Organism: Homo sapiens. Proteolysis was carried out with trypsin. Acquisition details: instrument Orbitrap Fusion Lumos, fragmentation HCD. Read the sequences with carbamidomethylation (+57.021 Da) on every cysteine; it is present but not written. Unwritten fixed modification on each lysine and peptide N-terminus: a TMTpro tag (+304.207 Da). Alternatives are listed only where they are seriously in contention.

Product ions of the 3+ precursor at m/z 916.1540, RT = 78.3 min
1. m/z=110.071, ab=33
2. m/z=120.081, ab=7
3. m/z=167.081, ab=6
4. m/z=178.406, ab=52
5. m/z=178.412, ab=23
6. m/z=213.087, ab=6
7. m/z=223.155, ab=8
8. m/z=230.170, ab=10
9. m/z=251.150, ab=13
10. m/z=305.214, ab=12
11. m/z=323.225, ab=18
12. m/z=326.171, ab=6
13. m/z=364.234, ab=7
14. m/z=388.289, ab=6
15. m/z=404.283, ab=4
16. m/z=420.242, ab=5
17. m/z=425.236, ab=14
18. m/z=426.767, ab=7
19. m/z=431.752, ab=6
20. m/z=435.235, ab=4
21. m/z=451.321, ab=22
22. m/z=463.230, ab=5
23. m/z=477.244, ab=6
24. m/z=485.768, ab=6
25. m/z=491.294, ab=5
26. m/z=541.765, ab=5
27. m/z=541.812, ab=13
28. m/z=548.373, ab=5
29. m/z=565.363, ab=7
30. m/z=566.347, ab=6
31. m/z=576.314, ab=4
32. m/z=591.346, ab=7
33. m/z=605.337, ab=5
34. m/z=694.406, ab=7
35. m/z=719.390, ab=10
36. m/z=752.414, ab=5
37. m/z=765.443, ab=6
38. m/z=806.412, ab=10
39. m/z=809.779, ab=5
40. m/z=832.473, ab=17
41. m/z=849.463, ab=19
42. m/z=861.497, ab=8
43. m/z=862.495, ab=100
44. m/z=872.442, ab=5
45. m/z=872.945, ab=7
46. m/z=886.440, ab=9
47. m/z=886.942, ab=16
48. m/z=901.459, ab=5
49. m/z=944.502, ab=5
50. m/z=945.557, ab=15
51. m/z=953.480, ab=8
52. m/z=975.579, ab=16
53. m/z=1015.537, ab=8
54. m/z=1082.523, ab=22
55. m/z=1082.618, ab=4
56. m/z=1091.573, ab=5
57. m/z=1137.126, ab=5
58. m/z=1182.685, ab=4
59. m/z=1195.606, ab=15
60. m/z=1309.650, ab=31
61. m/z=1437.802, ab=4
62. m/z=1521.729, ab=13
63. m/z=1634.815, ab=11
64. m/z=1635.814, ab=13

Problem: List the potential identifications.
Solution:
1. WNSNFELNPDLHLPAENK	secure

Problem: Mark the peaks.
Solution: 451.321 is y1, 565.363 is y2, 694.406 is y3, 765.443 is y4, 862.495 is y5, 431.752 is y5++, 975.579 is y6, 1437.802 is y10, 491.294 is b1, 605.337 is b2, 806.412 is b4, 953.480 is b5, 1082.523 is b6, 1195.606 is b7, 1309.650 is b8, 1521.729 is b10, 1634.815 is b11, 886.440 is b12++, 213.087 is int. PD, 223.155 is int. LH-CO, 251.150 is int. LH, 326.171 is int. PDL, 364.234 is int. LHL, 463.230 is int. PDLH, 576.314 is int. PDLHL, 110.071 is imm. H, 120.081 is imm. F, 305.214 is tag ion, 886.942 is b12++ M+1, 1635.814 is b11 M+1

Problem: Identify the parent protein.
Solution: Nardilysin (NRDC, O43847), residues 644 to 661.

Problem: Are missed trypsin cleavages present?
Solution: No.

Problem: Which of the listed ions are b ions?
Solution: b1, b2, b4, b5, b6, b7, b8, b10, b11 and b12.